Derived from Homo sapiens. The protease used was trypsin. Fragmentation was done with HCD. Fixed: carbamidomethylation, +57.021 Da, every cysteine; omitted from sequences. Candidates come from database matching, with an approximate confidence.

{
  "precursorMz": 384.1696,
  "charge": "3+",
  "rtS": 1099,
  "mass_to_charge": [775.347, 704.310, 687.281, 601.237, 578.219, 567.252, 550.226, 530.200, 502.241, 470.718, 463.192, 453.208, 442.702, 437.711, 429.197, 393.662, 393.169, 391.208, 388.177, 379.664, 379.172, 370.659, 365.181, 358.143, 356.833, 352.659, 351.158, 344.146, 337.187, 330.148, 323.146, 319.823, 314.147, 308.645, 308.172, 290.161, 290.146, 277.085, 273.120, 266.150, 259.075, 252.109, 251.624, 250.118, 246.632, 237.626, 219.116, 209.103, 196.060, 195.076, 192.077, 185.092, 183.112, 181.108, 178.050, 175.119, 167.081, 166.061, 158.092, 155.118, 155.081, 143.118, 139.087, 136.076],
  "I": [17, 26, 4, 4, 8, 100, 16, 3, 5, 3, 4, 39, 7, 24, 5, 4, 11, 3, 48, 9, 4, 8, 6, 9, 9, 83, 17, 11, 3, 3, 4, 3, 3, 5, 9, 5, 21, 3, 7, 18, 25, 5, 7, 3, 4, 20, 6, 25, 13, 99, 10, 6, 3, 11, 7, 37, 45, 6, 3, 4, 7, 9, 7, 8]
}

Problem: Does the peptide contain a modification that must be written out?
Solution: Yes. Modification list: oxidation on M2.

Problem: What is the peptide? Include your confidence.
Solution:
#1 EM(+15.99)VAHNYDR: very high

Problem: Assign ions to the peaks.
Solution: 175.119 (y1 +R), 290.146 (y2 +D), 453.208 (y3 +Y), 567.252 (y4 +N), 704.310 (y5 +H), 352.659 (y5++), 775.347 (y6 +A), 388.177 (y6++), 437.711 (y7++ +V), 277.085 (b2 +EM(+15.99)), 158.092 (y1-NH3), 273.120 (y2-NH3), 550.226 (y4-NH3), 687.281 (y5-NH3), 344.146 (y5-NH3++), 379.172 (y6-H2O++), 379.664 (y6-NH3++), 429.197 (y7-NH3++), 259.075 (b2-H2O), 358.143 (b3-H2O), 181.108 (internal-AH-CO), 209.103 (internal-AH), 252.109 (internal-HN), 308.172 (internal-VAH), 323.146 (internal-AHN), 530.200 (internal-HNYD), 136.076 (immonium Y)